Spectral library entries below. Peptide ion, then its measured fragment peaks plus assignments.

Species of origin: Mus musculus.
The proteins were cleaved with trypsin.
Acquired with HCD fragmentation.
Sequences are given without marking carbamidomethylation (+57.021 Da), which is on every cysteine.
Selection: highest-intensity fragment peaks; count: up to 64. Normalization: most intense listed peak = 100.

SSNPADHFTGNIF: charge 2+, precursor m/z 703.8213
120.081;42 <F immonium>
129.066;5
147.076;7 <a2>
148.741;5
150.520;6
150.859;4
152.510;5
166.087;26 <y1>
173.437;41
175.068;5 <b2>
178.052;19
186.837;5
198.172;5
200.139;9
210.025;12
213.374;6
279.169;15 <y2>
289.109;7 <b3>
379.970;6
421.185;14 <internal PADH>
454.717;7
493.056;29
495.066;9
557.250;15
568.253;18 <internal PADHF>
651.281;7
669.304;12
670.322;9
682.286;8
709.294;31 <b7>
726.317;7
812.364;10
828.359;7 <a8>
840.363;54
856.358;21 <b8>
857.385;14
859.361;7
925.443;10
936.420;7
937.374;8
953.447;21
954.422;21
955.396;10
957.411;17 <b9>
1014.422;11 <b10>
1083.457;9
1093.430;7
1100.490;13
1101.499;16 <y10-NH3>
1110.473;12 <b11-H2O>
1111.451;15 <b11-NH3>
1118.512;11 <y10>
1128.473;100 <b11>
Confidence: 0.99

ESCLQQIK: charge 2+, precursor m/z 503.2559
129.102;32 <y1-H2O>
130.086;18 <y1-NH3>
133.043;60 <C(cam) immonium>
147.112;55 <y1>
160.555;15
171.077;22
173.431;100
173.450;56
188.071;24
246.128;21
260.195;28 <y2>
262.081;17
262.113;18
298.645;20
299.060;28
341.092;79
359.102;73 <b3-H2O>
370.204;20 <internal LQQ>
370.251;32
381.174;21
388.255;42 <y3>
396.597;21
402.187;20
498.305;28 <y4-H2O>
499.289;80 <y4-NH3>
516.317;52 <y4>
629.398;66 <y5>
656.180;21
724.573;20
789.426;50 <y6>
918.086;21
Confidence: 0.99

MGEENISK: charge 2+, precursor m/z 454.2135
123.048;4
127.322;3
129.102;14 <y1-H2O>
130.086;8 <y1-NH3>
147.112;11 <y1>
148.111;4
148.801;4
160.610;4
173.430;31
173.449;24
187.072;11 <internal GE>
189.069;13 <b2>
210.026;7
216.133;6 <y2-H2O>
226.082;5 <internal EN-H2O>
234.145;26 <y2>
244.093;11 <internal EN>
316.110;6
347.229;10 <y3>
353.850;5
355.124;7 <internal EEN-H2O>
370.205;5
373.137;5 <internal EEN>
389.218;6
401.377;6
415.565;6
430.157;17 <internal GEEN>
461.274;11 <y4>
515.247;14
518.281;7
526.221;7
536.289;7
543.244;14
572.308;5 <y5-H2O>
590.316;21 <y5>
610.333;10
611.321;6
684.367;7
719.358;12 <y6>
758.386;19
776.378;100 <y7>
Confidence: 0.99